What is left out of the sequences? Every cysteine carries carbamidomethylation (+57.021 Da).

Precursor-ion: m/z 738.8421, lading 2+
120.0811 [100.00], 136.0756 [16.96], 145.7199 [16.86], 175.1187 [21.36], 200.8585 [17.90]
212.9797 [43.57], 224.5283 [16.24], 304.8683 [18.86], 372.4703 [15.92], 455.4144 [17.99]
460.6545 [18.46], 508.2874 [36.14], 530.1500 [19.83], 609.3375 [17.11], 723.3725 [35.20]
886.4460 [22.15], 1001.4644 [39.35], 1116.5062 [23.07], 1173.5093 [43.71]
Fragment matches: F immonium at 120.0811, Y immonium at 136.0756, y1 at 175.1187, y4 at 508.2874, y5 at 609.3375, y6 at 723.3725, y7 at 886.4460, y8 at 1001.4644, y9 at 1116.5062, y10 at 1173.5093
Possible sequences:
#1 VGFGDDYNTYGIR (0.99)
Modifications: none
Molecular formula: C66H93N17O22
Calculated monoisotopic mass: 1475.6681 Da
Error: +1.0 ppm
Share of listed intensity explained: 66%
Backbone bonds with an ion: 8 of 12
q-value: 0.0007
Source protein: Porin (L292_2599, S7Y5B2)
Protein positions: 238-250
Observed mass: 1475.670 Da

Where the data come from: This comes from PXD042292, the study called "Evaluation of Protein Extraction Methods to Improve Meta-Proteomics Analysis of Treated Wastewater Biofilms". Digestion protease: trypsin. MS instrument: Q Exactive HF.